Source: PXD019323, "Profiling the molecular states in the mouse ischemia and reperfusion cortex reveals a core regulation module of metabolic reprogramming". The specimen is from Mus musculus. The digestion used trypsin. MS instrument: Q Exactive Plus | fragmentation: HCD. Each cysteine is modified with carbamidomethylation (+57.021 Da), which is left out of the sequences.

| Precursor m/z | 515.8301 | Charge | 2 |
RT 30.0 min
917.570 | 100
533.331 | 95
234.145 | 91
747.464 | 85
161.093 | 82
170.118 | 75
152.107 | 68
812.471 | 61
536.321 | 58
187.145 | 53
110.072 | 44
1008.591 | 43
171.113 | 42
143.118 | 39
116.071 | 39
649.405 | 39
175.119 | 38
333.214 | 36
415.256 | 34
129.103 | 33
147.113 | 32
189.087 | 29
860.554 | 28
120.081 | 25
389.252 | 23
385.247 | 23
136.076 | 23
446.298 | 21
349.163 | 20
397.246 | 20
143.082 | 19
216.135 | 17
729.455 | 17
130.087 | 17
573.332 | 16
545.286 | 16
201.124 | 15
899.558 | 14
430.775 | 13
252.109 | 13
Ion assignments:
147.113 → y(1)
234.145 → y(2)
333.214 → y(3)
446.298 → y(4)
533.331 → y(5)
747.464 → y(6)
860.554 → y(7)
430.775 → y(7)^2
917.570 → y(8)
171.113 → b(2)
129.103 → y(1)-H2O
130.087 → y(1)-NH3
216.135 → y(2)-H2O
729.455 → y(6)-H2O
899.558 → y(8)-H2O
143.118 → a(2)
201.124 → int(SL)
385.247 → int(GLK(+86.04))
397.246 → int(LK(+86.04)S-H2O)
415.256 → int(LK(+86.04)S)
Peptide: LGLK(+86.04)SLVSK
P(correct): 90%
Mods: hydroxyisobutyrylation on K4
Molecular formula: C47H87N11O14
Calculated monoisotopic mass: 1029.6434 Da
Matched intensity: 50%
Cleavages seen: 8 of 8
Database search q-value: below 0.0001
Stretches of unproven order: none